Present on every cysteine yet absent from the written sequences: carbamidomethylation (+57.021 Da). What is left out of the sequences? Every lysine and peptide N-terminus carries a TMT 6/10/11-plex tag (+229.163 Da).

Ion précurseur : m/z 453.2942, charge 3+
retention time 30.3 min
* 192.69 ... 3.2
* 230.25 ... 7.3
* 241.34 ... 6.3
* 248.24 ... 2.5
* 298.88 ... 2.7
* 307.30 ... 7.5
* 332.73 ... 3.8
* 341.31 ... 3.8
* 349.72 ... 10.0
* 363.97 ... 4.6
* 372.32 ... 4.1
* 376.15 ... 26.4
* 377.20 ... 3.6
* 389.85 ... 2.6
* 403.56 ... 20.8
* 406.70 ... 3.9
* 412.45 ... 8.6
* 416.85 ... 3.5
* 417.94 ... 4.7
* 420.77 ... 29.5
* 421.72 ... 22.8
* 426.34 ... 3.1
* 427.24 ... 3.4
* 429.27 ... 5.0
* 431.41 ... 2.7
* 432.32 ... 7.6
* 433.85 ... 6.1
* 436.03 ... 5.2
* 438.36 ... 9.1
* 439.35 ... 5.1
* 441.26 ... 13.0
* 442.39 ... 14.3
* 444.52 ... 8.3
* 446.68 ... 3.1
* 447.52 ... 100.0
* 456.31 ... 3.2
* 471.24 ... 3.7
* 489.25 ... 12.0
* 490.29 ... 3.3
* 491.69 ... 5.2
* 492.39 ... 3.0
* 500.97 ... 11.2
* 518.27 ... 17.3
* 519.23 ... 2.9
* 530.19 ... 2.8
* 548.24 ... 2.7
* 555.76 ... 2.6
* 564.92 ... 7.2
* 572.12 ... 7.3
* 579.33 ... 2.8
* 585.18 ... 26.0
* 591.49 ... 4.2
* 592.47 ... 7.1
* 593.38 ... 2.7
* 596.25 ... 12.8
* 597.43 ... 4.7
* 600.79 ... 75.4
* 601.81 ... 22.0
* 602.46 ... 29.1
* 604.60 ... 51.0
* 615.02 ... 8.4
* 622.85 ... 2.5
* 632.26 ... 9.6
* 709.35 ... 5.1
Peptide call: RLNINAAK (confidence 0.99)
Elemental formula: C54[13C]8H110N16[15N]2O15; Precursor mass error: +0.0 ppm; Explained intensity: 19%; Bond coverage: 3 of 7; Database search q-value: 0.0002; Species: Mus musculus; Neutral mass: 1356.861 Da
Peak assignments:
376.15  y1
377.20  y1 isotope
420.77  b5(2+)
471.24  a2
518.27  y3
519.23  y3 isotope
585.18  a3
596.25  b3-NH3
597.43  b3-NH3 isotope
632.26  y4

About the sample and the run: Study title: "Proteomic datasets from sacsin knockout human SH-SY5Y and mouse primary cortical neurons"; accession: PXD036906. Organism: Mus musculus. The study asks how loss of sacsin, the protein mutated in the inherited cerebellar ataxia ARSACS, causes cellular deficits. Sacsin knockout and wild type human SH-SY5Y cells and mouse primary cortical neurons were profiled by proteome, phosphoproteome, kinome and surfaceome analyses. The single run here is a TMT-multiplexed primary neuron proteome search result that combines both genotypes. The digest was prepared with trypsin. The fragments were produced by CID. Fragment m/z values are accurate only to about 0.5.